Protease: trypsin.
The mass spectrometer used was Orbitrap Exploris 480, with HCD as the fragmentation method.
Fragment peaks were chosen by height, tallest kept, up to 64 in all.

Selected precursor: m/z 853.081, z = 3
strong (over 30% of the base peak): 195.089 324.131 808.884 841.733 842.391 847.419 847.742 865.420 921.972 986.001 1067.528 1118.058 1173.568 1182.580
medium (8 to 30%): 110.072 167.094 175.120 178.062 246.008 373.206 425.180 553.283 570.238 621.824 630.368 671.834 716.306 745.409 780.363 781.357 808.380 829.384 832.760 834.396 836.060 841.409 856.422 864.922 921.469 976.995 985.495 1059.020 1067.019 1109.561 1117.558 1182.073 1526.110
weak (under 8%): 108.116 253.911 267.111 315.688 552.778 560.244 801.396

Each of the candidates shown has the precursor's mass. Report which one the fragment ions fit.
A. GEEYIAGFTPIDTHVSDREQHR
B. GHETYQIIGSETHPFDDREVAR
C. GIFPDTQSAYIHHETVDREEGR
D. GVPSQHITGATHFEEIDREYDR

GHETYQIIGSETHPFDDREVAR, option B. The matched b and y ions number 1 for A, 19 for B, 2 for C and 1 for D.

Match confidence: 0.99
Interpreted peaks:
  175.120 y1 +R
  630.368 y5
  315.688 y5(2+)
  745.409 y6 +D
  373.206 y6(2+)
  552.778 y9(2+) +PFD
  671.834 y11(2+) +TH
  808.380 y14(2+) +GSE
  864.922 y15(2+) +I
  921.469 y16(2+) +I
  985.495 y17(2+) +Q
  1067.019 y18(2+) +Y
  1117.558 y19(2+) +T
  1182.073 y20(2+) +E
  195.089 b2 +GH
  324.131 b3 +E
  425.180 b4 +T
  716.306 b6 +YQ
  829.384 b7 +I
  856.422 y15-17(2+)
  976.995 y17-17(2+)
  1173.568 y20-17(2+)
  570.238 b5-18
  167.094 a2
  801.396 a7
  110.072 immonium H
  921.972 y16(2+) iso1
  986.001 y17(2+) iso1
  1067.528 y18(2+) iso1